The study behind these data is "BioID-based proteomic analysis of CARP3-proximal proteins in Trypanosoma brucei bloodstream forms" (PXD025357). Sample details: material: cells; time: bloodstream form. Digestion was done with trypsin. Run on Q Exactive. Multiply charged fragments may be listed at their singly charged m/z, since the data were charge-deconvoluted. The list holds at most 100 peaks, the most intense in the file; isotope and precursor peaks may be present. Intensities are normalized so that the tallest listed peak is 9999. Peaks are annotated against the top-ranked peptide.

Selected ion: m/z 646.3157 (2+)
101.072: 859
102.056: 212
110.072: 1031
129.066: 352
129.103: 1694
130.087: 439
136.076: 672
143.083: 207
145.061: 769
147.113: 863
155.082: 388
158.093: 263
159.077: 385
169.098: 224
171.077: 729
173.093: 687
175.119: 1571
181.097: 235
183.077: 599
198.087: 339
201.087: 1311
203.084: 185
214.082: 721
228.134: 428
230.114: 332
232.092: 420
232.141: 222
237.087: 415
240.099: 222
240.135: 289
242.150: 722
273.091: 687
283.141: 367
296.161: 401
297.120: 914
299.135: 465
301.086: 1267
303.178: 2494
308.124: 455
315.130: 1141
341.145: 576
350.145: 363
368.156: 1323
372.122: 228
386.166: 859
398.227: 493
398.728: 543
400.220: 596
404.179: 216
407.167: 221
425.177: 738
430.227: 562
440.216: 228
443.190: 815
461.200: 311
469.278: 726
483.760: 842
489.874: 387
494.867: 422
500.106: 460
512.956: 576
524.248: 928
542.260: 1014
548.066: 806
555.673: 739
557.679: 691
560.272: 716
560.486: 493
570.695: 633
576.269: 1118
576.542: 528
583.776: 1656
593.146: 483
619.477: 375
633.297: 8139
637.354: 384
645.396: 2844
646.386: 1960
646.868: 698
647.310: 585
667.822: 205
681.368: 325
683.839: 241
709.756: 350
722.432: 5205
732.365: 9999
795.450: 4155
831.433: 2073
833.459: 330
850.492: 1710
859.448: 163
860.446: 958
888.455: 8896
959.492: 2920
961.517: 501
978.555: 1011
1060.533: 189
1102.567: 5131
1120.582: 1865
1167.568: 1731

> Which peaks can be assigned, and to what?
mz,ion
175.119,y_1 +R
232.141,y_2 +G
303.178,y_3 +A
576.269,y_6 +GTD
633.297,y_7 +G
732.365,y_8 +V
831.433,y_9 +V
888.455,y_10 +G
959.492,y_11 +A
1060.533,y_12 +T
145.061,b_2 +SG
232.092,b_3 +S
404.179,b_5 +TA
461.200,b_6 +G
560.272,b_7 +V
158.093,y_1-NH3
214.082,b_3-H2O
315.130,b_4-H2O
386.166,b_5-H2O
443.190,b_6-H2O
542.260,b_7-H2O
101.072,int. AG-CO
129.066,int. AG
155.082,int. TA-H2O
159.077,int. GT
173.093,int. TA
228.134,int. AGV
230.114,int. TAG

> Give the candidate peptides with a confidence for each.
SGSTAGVVGGTDAGR - confident, 99%